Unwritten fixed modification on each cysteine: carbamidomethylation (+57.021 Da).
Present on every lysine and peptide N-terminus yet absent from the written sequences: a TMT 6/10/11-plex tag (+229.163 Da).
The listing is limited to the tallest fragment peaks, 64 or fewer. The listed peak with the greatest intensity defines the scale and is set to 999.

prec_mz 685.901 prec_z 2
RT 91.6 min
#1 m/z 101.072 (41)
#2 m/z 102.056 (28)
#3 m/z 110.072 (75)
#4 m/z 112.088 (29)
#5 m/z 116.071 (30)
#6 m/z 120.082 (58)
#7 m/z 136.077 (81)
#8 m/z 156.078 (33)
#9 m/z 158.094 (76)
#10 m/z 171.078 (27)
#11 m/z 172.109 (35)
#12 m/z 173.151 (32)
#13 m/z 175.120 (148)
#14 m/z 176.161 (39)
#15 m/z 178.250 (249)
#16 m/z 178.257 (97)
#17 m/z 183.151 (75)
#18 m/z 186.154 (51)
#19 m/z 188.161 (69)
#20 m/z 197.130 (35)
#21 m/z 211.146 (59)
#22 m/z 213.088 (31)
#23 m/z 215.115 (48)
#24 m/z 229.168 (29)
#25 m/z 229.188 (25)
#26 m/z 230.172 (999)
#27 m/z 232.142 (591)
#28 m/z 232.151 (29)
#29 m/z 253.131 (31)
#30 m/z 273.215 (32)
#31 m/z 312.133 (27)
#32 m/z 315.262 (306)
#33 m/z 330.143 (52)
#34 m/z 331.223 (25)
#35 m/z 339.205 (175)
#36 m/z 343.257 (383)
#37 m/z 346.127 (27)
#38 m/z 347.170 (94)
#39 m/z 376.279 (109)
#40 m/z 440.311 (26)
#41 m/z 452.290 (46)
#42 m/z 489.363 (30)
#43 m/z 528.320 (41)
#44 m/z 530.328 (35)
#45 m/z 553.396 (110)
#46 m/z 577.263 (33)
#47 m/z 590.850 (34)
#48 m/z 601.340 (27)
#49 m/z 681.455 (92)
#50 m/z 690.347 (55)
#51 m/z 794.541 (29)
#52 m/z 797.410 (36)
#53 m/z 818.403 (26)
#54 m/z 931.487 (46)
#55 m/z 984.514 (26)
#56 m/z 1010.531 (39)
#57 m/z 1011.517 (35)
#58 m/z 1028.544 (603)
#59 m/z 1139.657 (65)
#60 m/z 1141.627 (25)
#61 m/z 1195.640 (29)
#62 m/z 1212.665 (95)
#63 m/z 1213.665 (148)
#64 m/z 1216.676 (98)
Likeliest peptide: LPLQLTEDGR, 99%
Modified residues: only the fixed ones | Calculated mass: 1369.7768 Da | Protein match: Non-specific serine/threonine protein kinase (Dhaf_2499, B8FUB3) | Position in protein: 295-304 | Taxon: Desulfitobacterium hafniense | Neutral mass: 1369.787 Da | Residues whose order the peaks leave open: T6-E7
Annotated peaks: 101.072: immonium Q, 102.056: immonium E, 112.088: immonium R-17, 158.094: y1-17, 175.120: y1, 183.151: internal PL-28, 211.146: internal PL, 215.115: y2-17, 230.172: whole tag, 232.142: y2, 315.262: a1, 330.143: y3-17, 339.205: internal PLQ, 343.257: b1, 346.127: internal TED, 347.170: y3, 440.311: b2, 452.290: internal PLQL, 553.396: b3, 577.263: y5, 681.455: b4, 690.347: y6, 794.541: b5, 818.403: y7, 931.487: y8, 1010.531: y9-18, 1011.517: y9-17, 1028.544: y9, 1139.657: b8

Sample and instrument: Taxonomy: Desulfitobacterium hafniense DCB-2. Conditions of this sample: strain: DCB-2; material: cells; extract: OFF-Gel peptide fraction; fraction: 01. Protease used: trypsin. Peptides were fragmented with HCD and the spectra were recorded on Orbitrap Fusion Lumos.